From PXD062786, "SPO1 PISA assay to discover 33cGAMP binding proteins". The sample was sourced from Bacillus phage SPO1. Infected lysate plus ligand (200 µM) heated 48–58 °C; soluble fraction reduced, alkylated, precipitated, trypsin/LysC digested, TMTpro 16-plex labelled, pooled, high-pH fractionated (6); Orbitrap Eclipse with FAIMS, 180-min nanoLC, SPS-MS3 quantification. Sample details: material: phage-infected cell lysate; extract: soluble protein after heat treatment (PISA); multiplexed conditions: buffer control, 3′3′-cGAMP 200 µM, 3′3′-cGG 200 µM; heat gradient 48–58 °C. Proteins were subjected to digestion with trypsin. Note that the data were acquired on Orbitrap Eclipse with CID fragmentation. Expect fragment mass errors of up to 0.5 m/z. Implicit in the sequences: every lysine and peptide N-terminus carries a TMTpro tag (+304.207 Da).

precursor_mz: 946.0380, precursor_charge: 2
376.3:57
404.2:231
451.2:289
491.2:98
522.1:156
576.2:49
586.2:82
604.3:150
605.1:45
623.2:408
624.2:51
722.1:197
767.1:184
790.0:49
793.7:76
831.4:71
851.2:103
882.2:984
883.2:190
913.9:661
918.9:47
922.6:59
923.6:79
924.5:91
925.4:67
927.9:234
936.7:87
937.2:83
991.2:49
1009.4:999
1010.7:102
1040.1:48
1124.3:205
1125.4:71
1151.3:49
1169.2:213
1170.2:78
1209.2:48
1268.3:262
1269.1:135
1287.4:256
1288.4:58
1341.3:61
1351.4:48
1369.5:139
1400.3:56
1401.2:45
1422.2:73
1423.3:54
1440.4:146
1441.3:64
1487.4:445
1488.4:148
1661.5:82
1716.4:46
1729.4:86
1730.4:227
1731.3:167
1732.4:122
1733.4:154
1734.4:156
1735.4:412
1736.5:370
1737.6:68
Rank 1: VSLYDGTEVTAK - near certain, 99%
Chemical formula: C72[13C]14H141N15[15N]4O27
Explained intensity: 64%
Bonds covered: 10 of 11
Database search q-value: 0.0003
Order taken from the database: G6-T7
Fragment annotation: 404.2 b1, 451.2 y1, 491.2 b2, 522.1 y2, 576.2 a3, 586.2 b3-H2O, 604.3 b3, 623.2 y3, 624.2 y3+i, 722.1 y4, 767.1 b4, 851.2 y5, 882.2 b5, 883.2 b5+i, 936.7 precursor-H2O^2, 991.2 y7-H2O, 1009.4 y7, 1040.1 b7, 1124.3 y8, 1125.4 y8+i, 1151.3 b8-H2O, 1169.2 b8, 1170.2 b8+i, 1268.3 b9, 1269.1 b9+i, 1287.4 y9, 1288.4 y9+i, 1351.4 b10-H2O, 1369.5 b10, 1400.3 y10, 1401.2 y10+i, 1440.4 b11, 1441.3 b11+i, 1487.4 y11, 1488.4 y11+i